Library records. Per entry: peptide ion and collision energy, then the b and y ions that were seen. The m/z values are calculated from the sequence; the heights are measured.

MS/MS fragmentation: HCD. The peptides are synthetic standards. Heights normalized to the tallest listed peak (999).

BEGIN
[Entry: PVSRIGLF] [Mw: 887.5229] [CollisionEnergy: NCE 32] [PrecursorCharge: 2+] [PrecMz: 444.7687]
m/z,Rel. Int.,ion
166.086,230,y1+
197.128,90,b2+
220.634,10,b4++
279.170,20,y2+
305.687,60,b6++
440.262,40,b4+
449.276,10,y4+
605.377,30,y5+
610.367,140,b6+
692.409,999,y6+
723.451,110,b7+
791.477,809,y7+
END

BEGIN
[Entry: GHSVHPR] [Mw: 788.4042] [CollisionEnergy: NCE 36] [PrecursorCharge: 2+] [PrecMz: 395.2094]
m/z,Rel. Int.,ion
175.119,350,y1+
195.088,999,b2+
272.172,500,y2+
282.120,190,b3+
366.699,70,y6++
409.231,190,y3+
508.299,220,y4+
595.331,949,y5+
END

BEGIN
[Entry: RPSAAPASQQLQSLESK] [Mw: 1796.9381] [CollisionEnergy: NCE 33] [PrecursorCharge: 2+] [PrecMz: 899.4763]
m/z,Rel. Int.,ion
147.113,243,y1+
234.145,999,y2+
254.161,108,b2+
341.193,27,b3+
363.187,378,y3+
412.230,108,b4+
433.728,81,b9++
476.271,270,y4+
483.267,621,b5+
497.757,486,b10++
554.299,324,b11++
563.304,594,y5+
609.820,54,y11++
618.328,162,b12++
651.357,243,b7+
661.844,270,b13++
691.362,216,y6+
718.386,54,b14++
738.389,189,b8+
782.908,81,b15++
804.446,135,y7+
826.424,54,b16++
866.448,324,b9+
932.505,54,y8+
994.506,432,b10+
1107.591,405,b11+
1147.595,54,y10+
1218.632,54,y11+
1235.649,351,b12+
1315.685,81,y12+
1322.681,135,b13+
1435.765,189,b14+
1564.808,270,b15+
1651.840,54,b16+
END

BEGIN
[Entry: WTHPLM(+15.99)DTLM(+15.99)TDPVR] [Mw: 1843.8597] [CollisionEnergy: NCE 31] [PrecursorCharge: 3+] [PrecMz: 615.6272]
m/z,Rel. Int.,ion
175.119,130,y1+
186.124,20,y3++
274.187,10,y2+
288.134,10,b2+
367.679,80,y6++
371.240,999,y3+
391.686,10,b6++
424.221,20,y7++
425.193,180,b3+
486.267,180,y4+
499.724,180,b8++
587.315,549,y5+
635.330,70,b5+
734.350,599,y6+
782.365,50,b6+
847.434,110,y7+
897.392,100,b7+
998.440,200,b8+
1111.524,70,b9+
END

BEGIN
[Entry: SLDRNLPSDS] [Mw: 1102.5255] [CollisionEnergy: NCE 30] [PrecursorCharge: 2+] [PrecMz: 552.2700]
m/z,Rel. Int.,ion
106.050,100,y1+
201.123,210,b2+
221.077,190,y2+
308.109,30,y3+
316.150,20,b3+
350.193,40,b6++
398.719,70,b7++
405.162,539,y4+
442.235,20,b8++
472.251,40,b4+
499.749,30,b9++
518.246,20,y5+
586.294,160,b5+
699.378,999,b6+
883.463,150,b8+
903.417,170,y8+
998.490,100,b9+
END

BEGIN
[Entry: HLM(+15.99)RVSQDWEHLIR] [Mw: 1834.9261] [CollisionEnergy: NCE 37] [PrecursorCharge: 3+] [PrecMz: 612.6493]
m/z,Rel. Int.,ion
175.119,999,y1+
251.150,913,b2+
269.677,314,y4++
277.647,86,b4++
288.203,285,y2+
401.287,400,y3+
427.238,57,y6++
492.240,314,b8++
538.346,999,y4+
649.801,143,b10++
667.389,571,y5+
718.330,86,b11++
719.881,86,y11++
740.387,86,b6+
793.399,171,y12++
849.941,171,y13++
853.468,714,y6+
968.495,314,y7+
983.473,86,b8+
1096.553,86,y8+
1183.585,171,y9+
1282.654,114,y10+
END